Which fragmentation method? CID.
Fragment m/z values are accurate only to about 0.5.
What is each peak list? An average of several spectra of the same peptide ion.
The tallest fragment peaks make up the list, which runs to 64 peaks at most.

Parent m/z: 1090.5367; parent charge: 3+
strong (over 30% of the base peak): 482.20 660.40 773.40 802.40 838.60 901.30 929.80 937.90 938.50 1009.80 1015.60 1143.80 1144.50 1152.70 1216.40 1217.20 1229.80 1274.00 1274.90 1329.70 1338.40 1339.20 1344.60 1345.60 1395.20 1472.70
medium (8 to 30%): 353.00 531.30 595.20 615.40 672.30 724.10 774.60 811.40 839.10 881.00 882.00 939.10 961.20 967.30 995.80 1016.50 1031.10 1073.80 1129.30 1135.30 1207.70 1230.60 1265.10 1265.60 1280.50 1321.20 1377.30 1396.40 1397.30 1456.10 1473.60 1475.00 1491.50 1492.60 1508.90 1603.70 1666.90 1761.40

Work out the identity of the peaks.
531.30,y4+
660.40,y5+ +E
773.40,y6+ +L
901.30,y7+ +K
1015.60,y8+ +N
1229.80,y10+ +TI
615.40,y10++
1344.60,y11+ +D
1472.70,y12+ +Q
1603.70,y13+ +M
802.40,y13++
937.90,y16++ +ISA
995.80,y17++ +D
1031.10,y18++ +A
1216.40,y21++ +KQN
1274.00,y22++ +D
1338.40,y23++ +E
353.00,b3+ +Q(-17.03)LQ
482.20,b4+ +E
595.20,b5+ +L
724.10,b6+ +E
1280.50,b11+
1508.90,b13+ +DI
1666.90,b15+ +SA
811.40,y21+++ or a7+
967.30,b8+ or y25-H2O+++
1265.10,y22-NH3++ or y22-H2O++
1491.50,b26++ or b13-NH3+
774.60,y6+ isotope
1016.50,y8+ isotope
1345.60,y11+ isotope
1473.60,y12+ isotope

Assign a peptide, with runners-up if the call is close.
Q(-17.03)LQELEDKQNADISAMQDTINKLENELR
Certainty: 0.99
Alternative assignments: n/a